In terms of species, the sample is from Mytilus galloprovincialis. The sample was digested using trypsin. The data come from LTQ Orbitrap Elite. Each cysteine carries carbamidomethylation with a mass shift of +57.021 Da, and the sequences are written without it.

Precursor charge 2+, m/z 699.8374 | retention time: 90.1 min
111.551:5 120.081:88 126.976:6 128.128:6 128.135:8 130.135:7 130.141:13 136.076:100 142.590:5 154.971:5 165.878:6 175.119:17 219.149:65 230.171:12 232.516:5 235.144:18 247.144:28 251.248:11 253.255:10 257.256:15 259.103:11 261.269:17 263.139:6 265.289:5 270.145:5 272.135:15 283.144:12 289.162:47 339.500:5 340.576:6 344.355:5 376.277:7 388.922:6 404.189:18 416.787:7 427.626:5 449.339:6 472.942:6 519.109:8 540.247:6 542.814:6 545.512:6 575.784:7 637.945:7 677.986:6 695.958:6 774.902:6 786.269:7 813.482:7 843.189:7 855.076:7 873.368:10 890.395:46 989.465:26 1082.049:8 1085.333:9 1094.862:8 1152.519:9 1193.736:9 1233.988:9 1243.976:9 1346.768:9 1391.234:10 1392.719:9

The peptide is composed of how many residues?
Its length is 12 residues.

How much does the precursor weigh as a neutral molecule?
The calculation (m/z − 1.00728) × 2 returns 1397.660 Da.

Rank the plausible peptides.
* VFYVGSNLDDNR - confident

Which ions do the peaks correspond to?
- Y immonium, 136.08
- F immonium, 120.08
- a2, 219.15
- y2, 289.16
- y8, 890.40
- b2, 247.14
- y9, 989.47
- y3, 404.19
- int(YV-CO), 235.14
- y1, 175.12
- y2-NH3, 272.14
- int(GSN), 259.10
- y8-NH3, 873.37
- y10, 1152.52
- int(YV), 263.14

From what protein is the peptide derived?
Neurexin (MGAL_10B038868, A0A8B6DK71), residues 1932 to 1943.